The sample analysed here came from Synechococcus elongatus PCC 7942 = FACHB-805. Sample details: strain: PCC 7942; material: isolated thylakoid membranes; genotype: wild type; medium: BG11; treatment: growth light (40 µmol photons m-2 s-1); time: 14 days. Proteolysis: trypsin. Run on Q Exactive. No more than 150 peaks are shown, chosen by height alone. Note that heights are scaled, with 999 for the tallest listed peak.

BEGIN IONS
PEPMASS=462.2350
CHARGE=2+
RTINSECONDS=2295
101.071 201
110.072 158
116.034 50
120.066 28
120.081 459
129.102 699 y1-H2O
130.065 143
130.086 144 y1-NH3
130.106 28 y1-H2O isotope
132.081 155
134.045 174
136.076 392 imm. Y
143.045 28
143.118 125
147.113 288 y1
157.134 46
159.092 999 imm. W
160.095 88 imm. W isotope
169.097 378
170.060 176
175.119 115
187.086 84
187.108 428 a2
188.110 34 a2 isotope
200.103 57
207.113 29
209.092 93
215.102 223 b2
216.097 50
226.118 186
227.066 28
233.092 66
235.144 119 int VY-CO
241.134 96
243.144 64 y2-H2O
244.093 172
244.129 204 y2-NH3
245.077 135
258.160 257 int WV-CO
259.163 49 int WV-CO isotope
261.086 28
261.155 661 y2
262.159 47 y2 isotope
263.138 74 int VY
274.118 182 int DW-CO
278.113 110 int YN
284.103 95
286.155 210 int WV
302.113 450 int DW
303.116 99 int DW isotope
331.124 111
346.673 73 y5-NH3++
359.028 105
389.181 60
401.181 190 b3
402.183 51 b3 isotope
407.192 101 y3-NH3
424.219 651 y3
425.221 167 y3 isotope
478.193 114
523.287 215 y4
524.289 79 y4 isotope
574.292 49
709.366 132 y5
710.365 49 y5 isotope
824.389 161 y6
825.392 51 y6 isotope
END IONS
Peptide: VDWVYNK (0.99)
Modifications: none
Molecular formula: C44H62N10O12
Mass error: +0.6 ppm
Share of listed intensity explained: 67%
Backbone bonds with an ion: 6 of 6
Species: Synechococcus elongatus
Observed mass: 922.455 Da